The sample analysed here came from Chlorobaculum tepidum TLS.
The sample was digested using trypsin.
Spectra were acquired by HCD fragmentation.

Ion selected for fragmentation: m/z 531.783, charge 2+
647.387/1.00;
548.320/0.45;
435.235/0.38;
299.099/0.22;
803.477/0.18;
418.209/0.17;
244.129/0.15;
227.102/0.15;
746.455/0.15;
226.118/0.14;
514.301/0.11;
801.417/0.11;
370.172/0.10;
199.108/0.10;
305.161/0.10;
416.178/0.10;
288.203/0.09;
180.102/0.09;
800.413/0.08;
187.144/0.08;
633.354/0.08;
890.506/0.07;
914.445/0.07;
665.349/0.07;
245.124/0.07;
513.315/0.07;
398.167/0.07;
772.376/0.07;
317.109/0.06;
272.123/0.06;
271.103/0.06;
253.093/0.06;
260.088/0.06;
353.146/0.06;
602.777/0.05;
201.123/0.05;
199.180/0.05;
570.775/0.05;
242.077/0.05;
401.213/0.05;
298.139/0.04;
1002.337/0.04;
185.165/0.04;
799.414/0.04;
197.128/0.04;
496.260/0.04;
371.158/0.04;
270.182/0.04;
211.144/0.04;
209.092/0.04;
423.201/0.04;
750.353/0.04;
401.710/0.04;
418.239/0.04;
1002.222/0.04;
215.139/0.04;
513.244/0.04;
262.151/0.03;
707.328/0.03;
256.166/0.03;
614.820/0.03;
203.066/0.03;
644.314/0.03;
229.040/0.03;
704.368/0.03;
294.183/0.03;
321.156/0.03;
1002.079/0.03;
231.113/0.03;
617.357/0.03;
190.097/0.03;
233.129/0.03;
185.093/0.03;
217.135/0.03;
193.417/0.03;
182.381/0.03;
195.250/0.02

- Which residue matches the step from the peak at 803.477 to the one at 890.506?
  The spacing of 87.029 matches serine (S), whose residue mass is 87.032.

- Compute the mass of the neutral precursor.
  1061.551 Da, calculated as (m/z − 1.00728) × 2.

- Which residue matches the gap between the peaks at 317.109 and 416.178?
  The distance between the peaks is 99.069, which fits the residue mass of valine (V), 99.068.

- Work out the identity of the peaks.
  647.387,y5
548.320,y4
435.235,y3
299.099,b4-18
803.477,y7
418.209,y3-17
244.129,int(SGV)
746.455,y6
226.118,int(SGV-18)
416.178,b5
890.506,y8
398.167,b5-18
317.109,b4
260.088,b3
242.077,b3-18
211.144,int(LP)
256.166,int(GVV)
203.066,int(DS)
321.156,y2-17

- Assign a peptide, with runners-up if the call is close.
  GDSGVVLPYR - 99%

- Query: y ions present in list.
  y3, y4, y5, y6, y7 and y8.

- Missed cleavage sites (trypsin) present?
  No missed sites.

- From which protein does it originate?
  O-succinylbenzoic acid--CoA ligase (menE, Q8KBE0), residues 290 to 299.